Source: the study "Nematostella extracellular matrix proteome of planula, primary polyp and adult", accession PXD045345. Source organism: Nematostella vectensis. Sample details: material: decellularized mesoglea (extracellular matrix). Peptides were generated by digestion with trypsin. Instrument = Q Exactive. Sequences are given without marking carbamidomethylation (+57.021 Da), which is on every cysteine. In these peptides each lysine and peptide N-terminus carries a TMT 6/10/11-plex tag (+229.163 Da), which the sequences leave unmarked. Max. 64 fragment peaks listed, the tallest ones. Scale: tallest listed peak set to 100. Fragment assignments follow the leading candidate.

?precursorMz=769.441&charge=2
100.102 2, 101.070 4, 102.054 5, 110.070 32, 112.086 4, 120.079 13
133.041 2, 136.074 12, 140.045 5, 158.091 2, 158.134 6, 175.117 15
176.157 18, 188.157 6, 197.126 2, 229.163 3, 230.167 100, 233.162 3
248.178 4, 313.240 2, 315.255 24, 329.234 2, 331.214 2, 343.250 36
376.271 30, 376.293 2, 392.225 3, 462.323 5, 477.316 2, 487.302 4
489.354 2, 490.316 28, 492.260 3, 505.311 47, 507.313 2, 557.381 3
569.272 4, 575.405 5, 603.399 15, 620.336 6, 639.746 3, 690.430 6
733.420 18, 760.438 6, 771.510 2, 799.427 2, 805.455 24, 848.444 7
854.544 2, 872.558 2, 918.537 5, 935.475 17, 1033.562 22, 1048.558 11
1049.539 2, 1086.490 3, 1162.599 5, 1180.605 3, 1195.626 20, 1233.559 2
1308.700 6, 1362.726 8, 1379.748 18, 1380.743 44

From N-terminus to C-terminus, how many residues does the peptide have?
9 amino acid residues.

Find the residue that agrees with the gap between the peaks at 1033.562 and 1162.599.
Spacing 129.037 -> glutamate (E), residue mass 129.043.

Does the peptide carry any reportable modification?
No reportable modification.

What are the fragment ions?
376.271 = y1 +K; 505.311 = y2 +E; 620.336 = y3 +D; 733.420 = y4 +L; 848.444 = y5 +D; 935.475 = y6 +S; 1048.558 = y7 +L; 1195.626 = y8 +F; 343.250 = b1 +L; 490.316 = b2 +F; 603.399 = b3 +L; 690.430 = b4 +S; 805.455 = b5 +D; 918.537 = b6 +L; 1033.562 = b7 +D; 1162.599 = b8 +E; 487.302 = y2-H2O; 315.255 = a1; 462.323 = a2; 575.405 = a3; 760.438 = parent-H2O^2+; 102.054 = immonium E; 120.079 = immonium F; 230.167 = cleaved tag

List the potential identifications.
LFLSDLDEK
Estimated confidence: firm, 99%

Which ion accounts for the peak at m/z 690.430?
Ion b4 is the peak at m/z 690.430: the first 4 residues (LFLS), charge 1+.